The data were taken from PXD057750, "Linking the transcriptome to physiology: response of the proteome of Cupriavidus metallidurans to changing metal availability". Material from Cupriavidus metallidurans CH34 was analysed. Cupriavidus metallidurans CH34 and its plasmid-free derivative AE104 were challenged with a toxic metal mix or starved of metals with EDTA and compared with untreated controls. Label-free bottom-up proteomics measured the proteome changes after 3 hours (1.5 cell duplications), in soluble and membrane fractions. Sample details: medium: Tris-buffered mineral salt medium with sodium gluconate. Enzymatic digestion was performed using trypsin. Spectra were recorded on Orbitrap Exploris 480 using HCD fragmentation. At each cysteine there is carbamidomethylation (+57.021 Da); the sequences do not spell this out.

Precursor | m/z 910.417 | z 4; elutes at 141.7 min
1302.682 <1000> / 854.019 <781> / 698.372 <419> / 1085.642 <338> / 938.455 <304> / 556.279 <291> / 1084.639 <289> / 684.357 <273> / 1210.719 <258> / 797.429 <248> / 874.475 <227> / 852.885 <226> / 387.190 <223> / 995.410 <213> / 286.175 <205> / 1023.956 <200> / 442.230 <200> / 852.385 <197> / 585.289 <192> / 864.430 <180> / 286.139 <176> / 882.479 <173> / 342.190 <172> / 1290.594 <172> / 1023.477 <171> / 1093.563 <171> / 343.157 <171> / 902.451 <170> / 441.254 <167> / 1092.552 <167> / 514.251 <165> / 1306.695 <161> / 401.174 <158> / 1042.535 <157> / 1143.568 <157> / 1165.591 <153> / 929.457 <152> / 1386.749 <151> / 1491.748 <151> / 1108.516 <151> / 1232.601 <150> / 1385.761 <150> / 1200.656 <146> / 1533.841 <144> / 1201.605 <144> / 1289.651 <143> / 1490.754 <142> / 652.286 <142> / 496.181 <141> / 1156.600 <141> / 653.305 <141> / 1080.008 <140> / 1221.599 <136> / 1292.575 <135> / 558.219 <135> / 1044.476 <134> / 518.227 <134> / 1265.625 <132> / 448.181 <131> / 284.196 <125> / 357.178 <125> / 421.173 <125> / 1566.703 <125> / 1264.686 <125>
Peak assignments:
995.410 → y(7)
1108.516 → y(8) +L
1221.599 → y(9) +L
1566.703 → y(12) +GCQ
852.385 → y(13)^2 +H
1023.477 → y(16)^2 +NEV
1080.008 → y(17)^2 +L
421.173 → y(6)-17^2
558.219 → b(5)-18
852.885 → y(13)^2 M+1
Sequence: ELEM[+15.9949]GLEEYQELLNEVHGCQLLHYEDFER
Confidence in the match: 90%
Alternative assignments: none
Calculated monoisotopic mass: 3637.6341 Da
Share of listed intensity explained: 13%
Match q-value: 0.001
Protein: RNA polymerase sigma factor FliA (fliA, Q1LH02)
Residues: 120-148
Taxon: Cupriavidus metallidurans
Neutral mass: 3637.639 Da